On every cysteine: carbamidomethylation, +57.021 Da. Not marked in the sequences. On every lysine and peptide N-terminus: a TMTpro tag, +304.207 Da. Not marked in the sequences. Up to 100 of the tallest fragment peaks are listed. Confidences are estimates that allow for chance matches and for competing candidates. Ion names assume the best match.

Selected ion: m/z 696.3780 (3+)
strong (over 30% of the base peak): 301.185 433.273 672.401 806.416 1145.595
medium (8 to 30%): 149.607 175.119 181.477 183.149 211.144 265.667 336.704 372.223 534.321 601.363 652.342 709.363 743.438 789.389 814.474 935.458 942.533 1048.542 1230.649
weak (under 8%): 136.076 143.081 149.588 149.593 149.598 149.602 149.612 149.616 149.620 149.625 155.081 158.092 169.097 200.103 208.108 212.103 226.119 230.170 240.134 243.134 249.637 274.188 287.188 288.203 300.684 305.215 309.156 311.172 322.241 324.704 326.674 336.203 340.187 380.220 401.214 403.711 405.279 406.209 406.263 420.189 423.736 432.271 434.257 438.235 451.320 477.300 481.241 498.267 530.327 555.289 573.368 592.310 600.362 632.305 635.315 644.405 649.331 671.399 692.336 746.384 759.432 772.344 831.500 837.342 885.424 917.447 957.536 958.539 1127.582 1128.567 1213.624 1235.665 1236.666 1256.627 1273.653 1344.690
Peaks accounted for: {"175.119": "y1", "401.214": "y3", "498.267": "y4", "249.637": "y4 2+", "555.289": "y5", "652.342": "y6", "326.674": "y6 2+", "709.363": "y7", "806.416": "y8", "403.711": "y8 2+", "935.458": "y9", "1048.542": "y10", "1145.595": "y11", "1273.653": "y12", "1344.690": "y13", "433.273": "b1", "530.327": "b2", "601.363": "b3", "672.401": "b4", "743.438": "b5", "814.474": "b6", "942.533": "b7", "158.092": "y1-NH3", "481.241": "y4-NH3", "635.315": "y6-NH3", "692.336": "y7-NH3", "789.389": "y8-NH3", "917.447": "y9-H2O", "1127.582": "y11-H2O", "1128.567": "y11-NH3", "1256.627": "y12-NH3", "405.279": "a1", "573.368": "a3", "644.405": "a4", "143.081": "internal-AA", "155.081": "internal-PG", "169.097": "internal-PA", "183.149": "internal-PL-CO", "200.103": "internal-AQ", "211.144": "internal-PL", "212.103": "internal-GPG", "226.119": "internal-QP", "240.134": "internal-PAA", "243.134": "internal-LE", "309.156": "internal-PGPG", "311.172": "internal-PAAA", "340.187": "internal-PLE", "406.209": "internal-PGPGP", "305.215": "whole tag"}
Likeliest peptide: QPAAAAQPLEPGPGPPER
P(correct): 99%
PTMs: only the fixed ones
Calculated mass: 2086.1132 Da
Precursor error: -0.5 ppm
Backbone bonds with an ion: 16 of 17
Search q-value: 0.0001
Protein match: Potassium channel tetramerisation domain containing 2 (Kctd2, A2A9V9)
Protein positions: 47-64
Precursor neutral mass: 2086.112 Da
Stretches of unproven order: P16-E17

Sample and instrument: The study covers Homo sapiens and Mus musculus. Sample details: run type: fraction series; material: hippocampus; tmt channels: wild type and Crbn knockout mice (4 each); fraction: 14. The digest was prepared with trypsin. Mass spectrometer Orbitrap Eclipse, fragmentation HCD.